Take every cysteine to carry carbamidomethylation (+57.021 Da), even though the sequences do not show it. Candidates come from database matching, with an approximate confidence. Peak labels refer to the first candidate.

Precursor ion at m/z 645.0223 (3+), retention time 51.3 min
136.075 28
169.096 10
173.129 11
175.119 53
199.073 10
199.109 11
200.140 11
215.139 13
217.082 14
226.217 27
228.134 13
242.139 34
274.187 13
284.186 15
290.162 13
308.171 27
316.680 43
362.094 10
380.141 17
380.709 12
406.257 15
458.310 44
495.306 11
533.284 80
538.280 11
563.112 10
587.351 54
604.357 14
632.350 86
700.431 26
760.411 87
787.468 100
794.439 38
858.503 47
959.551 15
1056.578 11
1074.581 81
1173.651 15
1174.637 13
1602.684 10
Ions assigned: int PA 169.096 | y1 175.119 | int DT-18 199.073 | int VQ-28 200.140 | int DT 217.082 | int VQ 228.134 | y2 274.187 | b3-18 290.162 | b3 308.171 | b7^2+ 316.680 | b8^2+ 380.709 | y4 458.310 | b6 533.284 | b11^2+ 538.280 | y5 587.351 | a7 604.357 | b7 632.350 | y6 700.431 | b8 760.411 | y7 787.468 | y8 858.503 | y9 959.551 | y10-18 1056.578 | y10 1074.581 | y11 1173.651
Suggested sequence: HGLPAGVQVDTASLEALVR
Probability correct: 0.99
Modifications: none; Elemental formula: C84H141N25O27; Calculated monoisotopic mass: 1932.0429 Da; Backbone bonds with an ion: 13 of 18; Protein match: Alpha-2-macroglobulin domain-containing protein (MXAN_0813, Q1DE47); Location: 733-751; Measured neutral mass: 1932.045 Da; Residues whose order the peaks leave open: H1-L3, P4-G6, A16-L17

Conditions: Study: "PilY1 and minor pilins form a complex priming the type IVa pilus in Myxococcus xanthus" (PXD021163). The sample is from Myxococcus xanthus DK 1622. The sample: strain: DK1622 derivative. Proteolytic enzyme: trypsin. MS instrument: Q Exactive.